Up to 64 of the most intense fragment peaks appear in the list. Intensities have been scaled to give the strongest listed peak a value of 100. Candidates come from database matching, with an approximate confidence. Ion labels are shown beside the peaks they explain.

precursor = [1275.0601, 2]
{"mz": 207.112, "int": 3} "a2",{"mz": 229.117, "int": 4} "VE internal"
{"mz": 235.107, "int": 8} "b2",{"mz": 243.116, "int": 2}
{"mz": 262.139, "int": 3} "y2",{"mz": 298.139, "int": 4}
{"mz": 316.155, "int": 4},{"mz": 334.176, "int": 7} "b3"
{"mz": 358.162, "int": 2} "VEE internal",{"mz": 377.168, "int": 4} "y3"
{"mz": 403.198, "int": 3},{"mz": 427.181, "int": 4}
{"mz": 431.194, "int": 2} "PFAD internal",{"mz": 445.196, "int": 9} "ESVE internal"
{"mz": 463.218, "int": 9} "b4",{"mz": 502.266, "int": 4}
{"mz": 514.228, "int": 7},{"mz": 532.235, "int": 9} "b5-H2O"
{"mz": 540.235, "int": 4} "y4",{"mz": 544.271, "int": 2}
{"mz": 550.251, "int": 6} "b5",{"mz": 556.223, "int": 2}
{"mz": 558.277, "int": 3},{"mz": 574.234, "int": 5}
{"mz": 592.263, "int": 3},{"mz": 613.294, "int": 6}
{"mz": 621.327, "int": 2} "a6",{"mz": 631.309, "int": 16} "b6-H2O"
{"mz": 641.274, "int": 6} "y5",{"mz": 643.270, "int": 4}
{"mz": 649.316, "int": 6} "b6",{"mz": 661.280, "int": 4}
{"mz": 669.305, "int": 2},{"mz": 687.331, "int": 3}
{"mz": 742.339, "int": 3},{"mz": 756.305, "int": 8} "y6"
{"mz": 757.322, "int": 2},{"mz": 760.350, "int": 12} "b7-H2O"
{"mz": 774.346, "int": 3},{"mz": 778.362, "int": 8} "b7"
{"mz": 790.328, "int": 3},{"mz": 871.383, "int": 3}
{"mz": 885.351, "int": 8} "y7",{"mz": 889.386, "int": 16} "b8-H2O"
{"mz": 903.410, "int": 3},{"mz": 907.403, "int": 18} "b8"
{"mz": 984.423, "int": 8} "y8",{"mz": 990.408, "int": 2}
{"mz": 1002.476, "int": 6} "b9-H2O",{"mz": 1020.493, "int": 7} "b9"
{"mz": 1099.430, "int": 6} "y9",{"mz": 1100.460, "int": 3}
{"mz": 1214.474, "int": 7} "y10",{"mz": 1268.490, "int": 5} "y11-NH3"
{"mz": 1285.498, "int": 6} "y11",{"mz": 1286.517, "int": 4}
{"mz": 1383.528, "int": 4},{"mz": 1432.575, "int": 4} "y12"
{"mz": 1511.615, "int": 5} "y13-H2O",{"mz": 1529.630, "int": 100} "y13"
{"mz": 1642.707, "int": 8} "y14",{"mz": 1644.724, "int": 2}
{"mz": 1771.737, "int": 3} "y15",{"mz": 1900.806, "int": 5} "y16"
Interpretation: SFVESVEEIPFADDVEDTYDDK (0.99)
Calculated monoisotopic mass: 2548.1017 Da; Matched intensity: 78%; Bond coverage: 19 of 21; Order not fixed by the main ion series: S1-F2, D21-K22

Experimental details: Sample details: run type: standard. Fragment ions were generated by HCD. The peptides are synthetic standards.